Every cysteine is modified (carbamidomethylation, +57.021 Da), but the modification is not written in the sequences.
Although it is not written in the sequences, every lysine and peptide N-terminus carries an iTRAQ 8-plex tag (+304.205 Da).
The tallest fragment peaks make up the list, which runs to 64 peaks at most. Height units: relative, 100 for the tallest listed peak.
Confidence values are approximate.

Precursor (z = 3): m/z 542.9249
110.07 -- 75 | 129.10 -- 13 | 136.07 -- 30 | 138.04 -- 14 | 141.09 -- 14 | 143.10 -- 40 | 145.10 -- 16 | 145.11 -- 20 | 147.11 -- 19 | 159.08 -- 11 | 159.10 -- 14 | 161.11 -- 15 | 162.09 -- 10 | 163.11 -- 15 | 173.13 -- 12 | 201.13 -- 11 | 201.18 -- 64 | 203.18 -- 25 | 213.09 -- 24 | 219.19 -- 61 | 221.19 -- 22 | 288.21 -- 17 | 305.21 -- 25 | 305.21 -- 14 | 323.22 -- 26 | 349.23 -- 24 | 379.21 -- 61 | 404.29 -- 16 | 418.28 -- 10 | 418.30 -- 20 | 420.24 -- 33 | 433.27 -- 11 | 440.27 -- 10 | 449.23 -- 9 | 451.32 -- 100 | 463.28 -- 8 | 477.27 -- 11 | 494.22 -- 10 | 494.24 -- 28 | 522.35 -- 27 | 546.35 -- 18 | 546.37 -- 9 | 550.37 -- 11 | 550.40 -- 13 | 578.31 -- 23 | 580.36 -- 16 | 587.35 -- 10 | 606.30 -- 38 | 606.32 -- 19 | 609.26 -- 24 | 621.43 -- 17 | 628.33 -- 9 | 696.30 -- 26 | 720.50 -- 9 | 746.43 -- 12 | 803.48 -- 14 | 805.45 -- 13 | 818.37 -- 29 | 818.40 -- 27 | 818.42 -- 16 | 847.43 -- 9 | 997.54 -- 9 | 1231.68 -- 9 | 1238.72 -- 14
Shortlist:
#1 DGEPDLSN[Deamidated]N[Deamidated]FGR (prob. 0.98)
Modified residues: deamidation on N8 and deamidation on N9
Calculated mass: 1625.7476 Da
Explained intensity: 20%
Bond coverage: 8 of 11
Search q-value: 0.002
Neutral mass: 1625.753 Da
Order taken from the database: P4-D5, F10-R12
Peak identities:
110.07 -- 75 "none" | 129.10 -- 13 "none" | 136.07 -- 30 "none" | 138.04 -- 14 "none" | 141.09 -- 14 "none" | 143.10 -- 40 "none" | 145.10 -- 16 "none" | 145.11 -- 20 "none" | 147.11 -- 19 "none" | 159.08 -- 11 "none" | 159.10 -- 14 "none" | 161.11 -- 15 "none" | 162.09 -- 10 "none" | 163.11 -- 15 "none" | 173.13 -- 12 "none" | 201.13 -- 11 "none" | 201.18 -- 64 "none" | 203.18 -- 25 "none" | 213.09 -- 24 "none" | 219.19 -- 61 "none" | 221.19 -- 22 "none" | 288.21 -- 17 "none" | 305.21 -- 25 "none" | 305.21 -- 14 "none" | 323.22 -- 26 "none" | 349.23 -- 24 "none" | 379.21 -- 61 "y3" | 404.29 -- 16 "none" | 418.28 -- 10 "none" | 418.30 -- 20 "none" | 420.24 -- 33 "b1" | 433.27 -- 11 "none" | 440.27 -- 10 "none" | 449.23 -- 9 "none" | 451.32 -- 100 "none" | 463.28 -- 8 "none" | 477.27 -- 11 "b2" | 494.22 -- 10 "none" | 494.24 -- 28 "y4" | 522.35 -- 27 "none" | 546.35 -- 18 "none" | 546.37 -- 9 "none" | 550.37 -- 11 "none" | 550.40 -- 13 "none" | 578.31 -- 23 "a3" | 580.36 -- 16 "none" | 587.35 -- 10 "none" | 606.30 -- 38 "b3" | 606.32 -- 19 "none" | 609.26 -- 24 "y5" | 621.43 -- 17 "none" | 628.33 -- 9 "none" | 696.30 -- 26 "y6" | 720.50 -- 9 "none" | 746.43 -- 12 "none" | 803.48 -- 14 "none" | 805.45 -- 13 "none" | 818.37 -- 29 "none" | 818.40 -- 27 "b5" | 818.42 -- 16 "none" | 847.43 -- 9 "none" | 997.54 -- 9 "none" | 1231.68 -- 9 "none" | 1238.72 -- 14 "none"

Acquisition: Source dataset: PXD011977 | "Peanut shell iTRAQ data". The material is from Arachis hypogaea. iTRAQ-labelled peptides pooled, fractionated by high-pH (pH 9.8) reversed-phase HPLC on a Prominence system, fractions analysed on a TripleTOF 5600. Conditions of this sample: run type: fraction series; material: shell; extract: high-pH reversed-phase peptide fraction; itraq channels: mixed treatment conditions. Proteolytic enzyme: trypsin. Spectrometer: TripleTOF 5600.